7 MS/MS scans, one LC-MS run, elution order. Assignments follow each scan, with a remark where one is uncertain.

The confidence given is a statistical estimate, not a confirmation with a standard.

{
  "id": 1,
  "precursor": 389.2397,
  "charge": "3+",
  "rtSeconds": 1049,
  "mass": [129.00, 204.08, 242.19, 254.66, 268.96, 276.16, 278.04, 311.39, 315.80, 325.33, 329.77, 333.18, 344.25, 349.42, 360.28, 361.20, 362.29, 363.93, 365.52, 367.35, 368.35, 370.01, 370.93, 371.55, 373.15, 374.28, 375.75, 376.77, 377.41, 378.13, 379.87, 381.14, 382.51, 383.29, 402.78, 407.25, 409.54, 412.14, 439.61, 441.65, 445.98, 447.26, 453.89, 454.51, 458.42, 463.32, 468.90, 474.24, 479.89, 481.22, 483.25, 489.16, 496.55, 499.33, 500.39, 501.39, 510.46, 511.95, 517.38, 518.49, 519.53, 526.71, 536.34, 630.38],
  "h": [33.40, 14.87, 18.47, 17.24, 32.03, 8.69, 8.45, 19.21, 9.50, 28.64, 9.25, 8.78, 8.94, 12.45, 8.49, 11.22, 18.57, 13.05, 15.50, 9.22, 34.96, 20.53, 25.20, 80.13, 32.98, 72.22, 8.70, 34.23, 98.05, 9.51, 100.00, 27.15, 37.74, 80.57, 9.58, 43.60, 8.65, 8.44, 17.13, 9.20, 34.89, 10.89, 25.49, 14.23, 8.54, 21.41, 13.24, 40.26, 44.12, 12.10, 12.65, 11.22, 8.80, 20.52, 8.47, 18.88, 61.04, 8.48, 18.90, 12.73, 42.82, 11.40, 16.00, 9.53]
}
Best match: RIHELEKIK (0.98)
Formula: C52H92N16O14
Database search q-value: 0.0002
Peak identities: 517.38: y4; 630.38: y5; 315.80: y5(2+); 407.25: b3; 536.34: b4; 268.96: b4(2+); 325.33: b5(2+); 453.89: b7(2+); 510.46: b8(2+); 129.00: a1 or y1-H2O; 242.19: a2 or y2-H2O; 383.29: p-H2O(3+)

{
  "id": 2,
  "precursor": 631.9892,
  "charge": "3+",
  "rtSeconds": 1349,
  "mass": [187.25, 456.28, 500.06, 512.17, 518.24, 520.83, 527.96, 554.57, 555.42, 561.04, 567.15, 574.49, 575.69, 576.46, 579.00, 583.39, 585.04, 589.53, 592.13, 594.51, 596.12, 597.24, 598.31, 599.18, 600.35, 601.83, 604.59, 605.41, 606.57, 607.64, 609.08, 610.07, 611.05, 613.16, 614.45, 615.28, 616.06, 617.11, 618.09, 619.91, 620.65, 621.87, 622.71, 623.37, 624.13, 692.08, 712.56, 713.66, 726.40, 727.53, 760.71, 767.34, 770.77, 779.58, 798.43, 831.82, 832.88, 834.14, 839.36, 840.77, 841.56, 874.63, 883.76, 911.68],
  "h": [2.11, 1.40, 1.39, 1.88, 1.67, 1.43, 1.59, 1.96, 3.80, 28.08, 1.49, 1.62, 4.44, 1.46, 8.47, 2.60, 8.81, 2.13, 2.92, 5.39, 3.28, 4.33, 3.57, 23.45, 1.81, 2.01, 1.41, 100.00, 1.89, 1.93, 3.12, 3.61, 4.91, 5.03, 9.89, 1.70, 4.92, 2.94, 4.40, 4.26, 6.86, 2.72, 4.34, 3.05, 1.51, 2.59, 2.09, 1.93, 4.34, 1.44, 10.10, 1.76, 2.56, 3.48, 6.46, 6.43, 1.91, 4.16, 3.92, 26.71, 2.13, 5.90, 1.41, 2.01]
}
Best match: TIC[Carbamidomethyl]HVDEKAKDIEHAK (0.99)
Formula: C80H132N24O27S
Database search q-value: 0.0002
Peak identities: 597.24: y5; 911.68: y8; 585.04: y10(2+); 692.08: y12(2+); 760.71: y13(2+); 840.77: y14(2+); 561.04: y14(3+); 726.40: b6; 874.63: b15(2+); 727.53: b6 iso1

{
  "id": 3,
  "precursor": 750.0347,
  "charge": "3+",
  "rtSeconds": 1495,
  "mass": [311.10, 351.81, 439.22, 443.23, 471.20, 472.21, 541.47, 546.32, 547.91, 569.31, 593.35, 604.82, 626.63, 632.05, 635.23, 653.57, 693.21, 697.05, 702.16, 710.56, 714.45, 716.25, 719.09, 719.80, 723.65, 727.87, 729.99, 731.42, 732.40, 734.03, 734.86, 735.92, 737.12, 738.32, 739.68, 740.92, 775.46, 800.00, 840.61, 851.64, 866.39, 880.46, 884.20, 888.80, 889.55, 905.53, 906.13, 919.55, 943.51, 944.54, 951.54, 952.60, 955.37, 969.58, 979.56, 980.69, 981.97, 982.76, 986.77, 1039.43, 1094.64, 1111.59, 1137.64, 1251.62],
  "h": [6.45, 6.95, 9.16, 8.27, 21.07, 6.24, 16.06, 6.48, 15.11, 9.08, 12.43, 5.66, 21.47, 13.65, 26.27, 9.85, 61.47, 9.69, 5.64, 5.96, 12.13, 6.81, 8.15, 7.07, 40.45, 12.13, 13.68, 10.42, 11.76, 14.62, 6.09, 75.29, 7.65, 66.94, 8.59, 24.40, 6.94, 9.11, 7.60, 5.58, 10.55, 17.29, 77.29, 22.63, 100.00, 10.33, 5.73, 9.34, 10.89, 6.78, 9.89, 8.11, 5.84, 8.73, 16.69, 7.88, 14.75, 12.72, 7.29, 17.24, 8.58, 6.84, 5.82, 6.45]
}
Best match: GVRDEEEGAAPTGVVETTM[Oxidation]KR (0.90)
Formula: C91H154N28O36S
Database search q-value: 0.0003
Peak identities: 880.46: y7; 979.56: y8; 1137.64: y10; 569.31: y10(2+); 653.57: y12(2+); 731.42: y20(3+); 943.51: b9; 1111.59: b11; 1251.62: b13-H2O; 840.61: b17-H2O(2+); 635.23: b13(2+) or y5-NH3; 944.54: b9 iso1; 980.69: y8 iso1

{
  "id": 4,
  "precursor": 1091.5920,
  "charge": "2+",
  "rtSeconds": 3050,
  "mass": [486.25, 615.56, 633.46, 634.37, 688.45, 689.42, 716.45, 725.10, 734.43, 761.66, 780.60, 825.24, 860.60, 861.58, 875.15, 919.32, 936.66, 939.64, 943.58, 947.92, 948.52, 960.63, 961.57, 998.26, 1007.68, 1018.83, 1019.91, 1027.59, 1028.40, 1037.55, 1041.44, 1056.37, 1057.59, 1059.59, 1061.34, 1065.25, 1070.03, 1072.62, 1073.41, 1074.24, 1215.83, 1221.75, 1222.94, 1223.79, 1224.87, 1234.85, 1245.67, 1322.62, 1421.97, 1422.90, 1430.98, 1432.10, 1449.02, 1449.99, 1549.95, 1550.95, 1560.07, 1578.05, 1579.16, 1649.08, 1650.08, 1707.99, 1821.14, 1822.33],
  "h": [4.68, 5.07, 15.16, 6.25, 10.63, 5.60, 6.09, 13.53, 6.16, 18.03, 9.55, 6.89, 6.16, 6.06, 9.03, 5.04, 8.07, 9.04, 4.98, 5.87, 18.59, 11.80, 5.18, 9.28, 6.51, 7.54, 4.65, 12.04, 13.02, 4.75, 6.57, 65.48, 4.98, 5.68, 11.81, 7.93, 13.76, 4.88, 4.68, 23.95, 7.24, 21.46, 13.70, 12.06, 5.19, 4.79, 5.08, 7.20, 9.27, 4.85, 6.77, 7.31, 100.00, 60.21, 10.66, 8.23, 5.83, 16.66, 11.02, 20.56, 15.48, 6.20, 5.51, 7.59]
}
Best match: TSVFVAEPKESFVKGTIQSK (0.99)
Formula: C99H160N24O31
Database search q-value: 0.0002
Source protein: Myosin-2 (Myh2, G3UW82)
Peak identities: 633.46: y6; 761.66: y7; 860.60: y8; 1007.68: y9; 1223.79: y11; 1449.02: y13; 725.10: y13(2+); 1578.05: y14; 1649.08: y15; 825.24: y15(2+); 1041.44: y19(2+); 734.43: b7; 1421.97: b13; 1549.95: b14; 1707.99: b16; 1821.14: b17; 615.56: y6-H2O; 1430.98: y13-H2O; 1432.10: y13-NH3; 1560.07: y14-H2O; 780.60: y14-H2O(2+); 716.45: b7-H2O; 634.37: y6 iso1; 1224.87: y11 iso1; 1422.90: b13 iso1; 1449.99: y13 iso1; 1550.95: b14 iso1; 1579.16: y14 iso1; 1650.08: y15 iso1; 1822.33: b17 iso1

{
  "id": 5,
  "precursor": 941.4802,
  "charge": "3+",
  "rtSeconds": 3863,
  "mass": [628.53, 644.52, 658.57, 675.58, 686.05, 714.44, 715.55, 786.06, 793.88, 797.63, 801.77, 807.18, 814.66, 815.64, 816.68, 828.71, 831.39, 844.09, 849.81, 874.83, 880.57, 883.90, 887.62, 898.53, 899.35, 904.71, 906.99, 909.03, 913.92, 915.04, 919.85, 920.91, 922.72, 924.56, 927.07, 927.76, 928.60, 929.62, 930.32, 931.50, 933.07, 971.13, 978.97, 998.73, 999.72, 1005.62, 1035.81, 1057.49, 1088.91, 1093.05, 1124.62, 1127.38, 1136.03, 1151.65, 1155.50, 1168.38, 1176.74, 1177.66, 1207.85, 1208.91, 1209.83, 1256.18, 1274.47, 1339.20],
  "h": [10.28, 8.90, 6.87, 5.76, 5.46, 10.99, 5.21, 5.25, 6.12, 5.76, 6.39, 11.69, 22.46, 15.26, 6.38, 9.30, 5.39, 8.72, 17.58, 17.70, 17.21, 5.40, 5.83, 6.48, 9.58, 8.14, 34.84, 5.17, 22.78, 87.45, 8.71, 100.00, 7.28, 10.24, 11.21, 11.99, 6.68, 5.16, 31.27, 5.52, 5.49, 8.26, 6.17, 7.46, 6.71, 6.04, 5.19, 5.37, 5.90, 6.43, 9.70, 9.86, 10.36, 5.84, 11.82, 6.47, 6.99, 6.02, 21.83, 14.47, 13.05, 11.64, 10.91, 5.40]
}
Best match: EFEM[Oxidation]SNLQSKIEDEQAIGIQLQKK (0.90)
Formula: C121H200N32O43S
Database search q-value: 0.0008
Source protein: Myosin-2 (Myh2, G3UW82)
Peak identities: 644.52: y5; 814.66: y7; 927.76: y8; 998.73: y9; 628.53: y11(2+); 686.05: y12(2+); 807.18: y14(2+); 1136.03: y20(2+); 849.81: y22(3+); 797.63: y7-NH3; 815.64: y7 iso1; 928.60: y8 iso1

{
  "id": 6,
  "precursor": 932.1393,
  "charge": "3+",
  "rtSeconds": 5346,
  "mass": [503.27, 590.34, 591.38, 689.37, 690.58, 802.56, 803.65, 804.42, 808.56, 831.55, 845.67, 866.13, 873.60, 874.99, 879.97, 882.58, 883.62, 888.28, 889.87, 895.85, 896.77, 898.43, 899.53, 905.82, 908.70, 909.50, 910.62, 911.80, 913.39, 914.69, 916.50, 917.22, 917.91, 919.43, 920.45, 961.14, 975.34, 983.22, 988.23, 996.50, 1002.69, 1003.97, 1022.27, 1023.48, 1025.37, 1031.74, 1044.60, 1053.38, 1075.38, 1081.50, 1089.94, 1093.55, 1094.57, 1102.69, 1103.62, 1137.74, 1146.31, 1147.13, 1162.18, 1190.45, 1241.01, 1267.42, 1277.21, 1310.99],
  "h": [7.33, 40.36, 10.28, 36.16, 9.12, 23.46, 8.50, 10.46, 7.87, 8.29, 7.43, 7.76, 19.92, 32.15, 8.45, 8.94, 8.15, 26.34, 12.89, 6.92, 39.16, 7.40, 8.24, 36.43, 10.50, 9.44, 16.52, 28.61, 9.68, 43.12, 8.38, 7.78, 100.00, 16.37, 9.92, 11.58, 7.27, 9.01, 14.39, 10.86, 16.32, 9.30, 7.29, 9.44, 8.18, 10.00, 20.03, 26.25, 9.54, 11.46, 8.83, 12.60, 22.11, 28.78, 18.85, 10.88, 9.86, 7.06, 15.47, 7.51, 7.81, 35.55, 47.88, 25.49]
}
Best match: no reliable match

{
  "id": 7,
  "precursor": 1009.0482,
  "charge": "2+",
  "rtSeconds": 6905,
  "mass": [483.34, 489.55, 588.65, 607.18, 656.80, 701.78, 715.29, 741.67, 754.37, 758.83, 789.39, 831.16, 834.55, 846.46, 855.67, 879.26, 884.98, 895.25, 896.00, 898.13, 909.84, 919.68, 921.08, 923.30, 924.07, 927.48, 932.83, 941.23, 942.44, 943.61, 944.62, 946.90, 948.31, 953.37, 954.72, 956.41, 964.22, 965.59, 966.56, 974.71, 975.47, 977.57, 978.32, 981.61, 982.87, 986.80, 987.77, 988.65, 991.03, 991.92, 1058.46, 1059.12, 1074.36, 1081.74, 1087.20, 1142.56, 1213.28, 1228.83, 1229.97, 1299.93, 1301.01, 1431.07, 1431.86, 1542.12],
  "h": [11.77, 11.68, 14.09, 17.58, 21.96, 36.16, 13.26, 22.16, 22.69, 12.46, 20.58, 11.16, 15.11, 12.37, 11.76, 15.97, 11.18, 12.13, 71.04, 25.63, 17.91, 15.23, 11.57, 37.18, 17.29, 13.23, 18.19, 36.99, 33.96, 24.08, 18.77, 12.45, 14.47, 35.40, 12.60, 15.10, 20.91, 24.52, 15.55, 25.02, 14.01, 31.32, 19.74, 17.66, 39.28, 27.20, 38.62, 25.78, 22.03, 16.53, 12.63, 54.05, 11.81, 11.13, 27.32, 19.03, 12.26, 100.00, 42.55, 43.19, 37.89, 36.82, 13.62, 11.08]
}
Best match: NLTEEMAGLDEIIVKLTK (0.99)
Formula: C88H153N21O30S
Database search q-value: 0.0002
Source protein: Myosin-7 (Myh7, Q91Z83)
Peak identities: 489.55: y4; 588.65: y5; 701.78: y6; 1059.12: y9; 1228.83: y11; 1299.93: y12; 1431.07: y13; 789.39: b7; 846.46: b8; 1542.12: y14-H2O; 1229.97: y11 iso1; 1301.01: y12 iso1

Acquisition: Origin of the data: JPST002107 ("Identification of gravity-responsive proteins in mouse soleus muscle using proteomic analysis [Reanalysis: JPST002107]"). Species of origin: Mus musculus. The proteins had been digested by trypsin. Instrument used: LTQ Orbitrap Elite. Fragmentation used: CID. Expect fragment mass errors of up to 0.5 m/z.